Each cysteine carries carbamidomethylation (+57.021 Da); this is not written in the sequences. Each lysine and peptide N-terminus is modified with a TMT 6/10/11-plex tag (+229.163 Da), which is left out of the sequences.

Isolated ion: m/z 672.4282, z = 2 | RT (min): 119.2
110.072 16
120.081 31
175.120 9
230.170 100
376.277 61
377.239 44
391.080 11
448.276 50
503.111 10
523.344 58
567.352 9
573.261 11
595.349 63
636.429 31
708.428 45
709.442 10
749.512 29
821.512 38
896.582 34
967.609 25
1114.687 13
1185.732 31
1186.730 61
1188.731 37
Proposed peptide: FAFLLFK
Probability correct: 99%
PTMs: only the fixed ones | Formula: C64[13C]8H108N10[15N]2O12 | Calculated monoisotopic mass: 1342.8419 Da | Error: -0.0 ppm | Intensity explained: 75% | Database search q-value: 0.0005 | Neutral mass: 1342.842 Da | Residues the ladder does not order: none
What each peak is: 376.28 = y1 +K, 523.34 = y2 +F, 636.43 = y3 +L, 749.51 = y4 +L, 896.58 = y5 +F, 967.61 = y6 +A, 377.24 = b1 +F, 448.28 = b2 +A, 595.35 = b3 +F, 708.43 = b4 +L, 821.51 = b5 +L, 567.35 = a3, 120.08 = immonium F, 230.17 = cleaved tag

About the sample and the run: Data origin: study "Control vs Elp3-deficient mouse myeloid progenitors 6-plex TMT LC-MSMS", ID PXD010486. Organism of origin: Mus musculus. The sample: material: bone marrow myeloid progenitor cells (Lineage- Sca1- Kit+); genotypes mixed: control (Elp3 floxed) and Elp3-deficient (Elp3 floxed vav-iCre), 3 each. Digestion enzyme: trypsin. Note that the instrument was Q Exactive.